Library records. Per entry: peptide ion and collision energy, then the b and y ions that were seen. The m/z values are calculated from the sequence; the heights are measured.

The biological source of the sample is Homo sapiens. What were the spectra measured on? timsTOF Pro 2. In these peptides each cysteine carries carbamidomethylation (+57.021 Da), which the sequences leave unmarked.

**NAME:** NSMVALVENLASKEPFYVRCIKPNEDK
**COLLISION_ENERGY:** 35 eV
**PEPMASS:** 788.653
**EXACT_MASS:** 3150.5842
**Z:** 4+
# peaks
add_peak(202.082, 999) <b2+>
add_peak(333.123, 969) <b3+>
add_peak(432.191, 783) <b4+>
add_peak(503.228, 679) <b5+>
add_peak(505.225, 813) <y4+>
add_peak(602.278, 962) <y5+>
add_peak(616.312, 552) <b6+>
add_peak(784.898, 462) <y12++>
add_peak(833.424, 663) <y13++>
add_peak(844.423, 626) <b8+>
add_peak(1005.509, 388) <y16++>
add_peak(1041.028, 500) <y17++>
add_peak(1154.591, 604) <y19++>
add_peak(1219.113, 574) <y20++>
add_peak(1268.647, 432) <y21++>
add_peak(1357.714, 477) <b13+>

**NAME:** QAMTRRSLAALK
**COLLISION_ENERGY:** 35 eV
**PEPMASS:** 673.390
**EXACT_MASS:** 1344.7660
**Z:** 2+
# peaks
add_peak(260.197, 999) <y2+>
add_peak(331.234, 474) <y3+>
add_peak(402.271, 51) <y4+>
add_peak(515.355, 677) <y5+>
add_peak(602.387, 451) <y6+>
add_peak(744.393, 525) <b6+>
add_peak(831.425, 282) <b7+>
add_peak(944.509, 593) <b8+>
add_peak(1015.547, 282) <b9+>
add_peak(1086.584, 649) <b10+>
add_peak(1199.668, 474) <b11+>
add_peak(1217.715, 305) <y11+>

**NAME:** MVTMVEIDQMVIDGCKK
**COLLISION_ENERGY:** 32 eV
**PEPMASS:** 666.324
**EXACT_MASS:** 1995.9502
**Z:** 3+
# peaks
add_peak(332.164, 929) <b3+>
add_peak(410.223, 803) <y7++>
add_peak(463.204, 356) <b4+>
add_peak(492.260, 524) <y4+>
add_peak(607.287, 915) <y5+>
add_peak(653.828, 719) <y11++>
add_peak(718.350, 971) <y12++>
add_peak(720.371, 168) <y6+>
add_peak(767.884, 782) <y13++>
add_peak(819.439, 999) <y7+>
add_peak(833.404, 405) <y14++>
add_peak(883.928, 839) <y15++>
add_peak(933.462, 936) <y16++>
add_peak(950.480, 552) <y8+>
add_peak(1047.485, 300) <b9+>
add_peak(1078.538, 880) <y9+>
add_peak(1193.565, 154) <y10+>
add_peak(1306.649, 713) <y11+>
add_peak(1435.692, 377) <y12+>

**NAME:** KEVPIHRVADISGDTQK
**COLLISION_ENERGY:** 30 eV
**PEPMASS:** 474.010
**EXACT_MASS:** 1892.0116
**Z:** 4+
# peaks
add_peak(258.145, 331) <b2+>
add_peak(357.213, 561) <b3+>
add_peak(376.219, 597) <y3+>
add_peak(454.266, 230) <b4+>
add_peak(480.293, 455) <b8++>
add_peak(491.246, 414) <y4+>
add_peak(548.267, 142) <y5+>
add_peak(567.350, 343) <b5+>
add_peak(573.325, 349) <b10++>
add_peak(629.867, 768) <b11++>
add_peak(635.299, 999) <y6+>
add_peak(748.384, 633) <y7+>
add_peak(860.510, 579) <b7+>
add_peak(863.411, 573) <y8+>
add_peak(1145.643, 272) <b10+>

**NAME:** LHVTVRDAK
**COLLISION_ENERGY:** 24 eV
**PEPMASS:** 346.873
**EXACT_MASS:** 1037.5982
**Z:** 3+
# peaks
add_peak(251.150, 366) <b2+>
add_peak(333.177, 173) <y3+>
add_peak(345.201, 276) <y6++>
add_peak(350.219, 430) <b3+>
add_peak(463.264, 396) <y8++>
add_peak(489.278, 283) <y4+>
add_peak(588.346, 336) <y5+>
add_peak(689.394, 999) <y6+>
add_peak(788.462, 483) <y7+>

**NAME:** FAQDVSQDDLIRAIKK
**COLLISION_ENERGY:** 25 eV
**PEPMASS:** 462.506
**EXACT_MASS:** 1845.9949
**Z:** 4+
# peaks
add_peak(275.208, 504) <y2+>
add_peak(347.171, 400) <b3+>
add_peak(364.761, 599) <y6++>
add_peak(388.292, 504) <y3+>
add_peak(421.303, 155) <y7++>
add_peak(462.198, 819) <b4+>
add_peak(536.330, 999) <y9++>
add_peak(561.267, 854) <b5+>
add_peak(600.359, 754) <y10++>
add_peak(615.430, 445) <y5+>
add_peak(643.875, 365) <y11++>
add_peak(648.299, 195) <b6+>
add_peak(956.625, 270) <y8+>
add_peak(1071.652, 395) <y9+>

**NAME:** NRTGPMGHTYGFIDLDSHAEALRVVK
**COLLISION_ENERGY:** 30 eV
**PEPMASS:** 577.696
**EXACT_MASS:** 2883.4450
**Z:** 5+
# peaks
add_peak(426.201, 363) <b8++>
add_peak(429.220, 283) <b4+>
add_peak(443.279, 288) <y8++>
add_peak(476.725, 356) <b9++>
add_peak(511.809, 252) <y9++>
add_peak(555.325, 400) <y10++>
add_peak(558.256, 108) <b10++>
add_peak(586.767, 405) <b11++>
add_peak(612.838, 667) <y11++>
add_peak(657.314, 212) <b6+>
add_peak(660.301, 596) <b12++>
add_peak(669.380, 337) <y12++>
add_peak(685.472, 151) <y6+>
add_peak(714.335, 113) <b7+>
add_peak(716.843, 174) <b13++>
add_peak(726.894, 999) <y13++>
add_peak(774.357, 252) <b14++>
add_peak(783.436, 134) <y14++>
add_peak(814.515, 151) <y7+>
add_peak(830.899, 252) <b15++>
add_peak(851.394, 66) <b8+>
add_peak(856.970, 313) <y15++>
add_peak(885.481, 342) <y16++>
add_peak(885.552, 207) <y8+>
add_peak(888.412, 311) <b16++>
add_peak(1109.643, 148) <y10+>
add_peak(1114.577, 167) <y20++>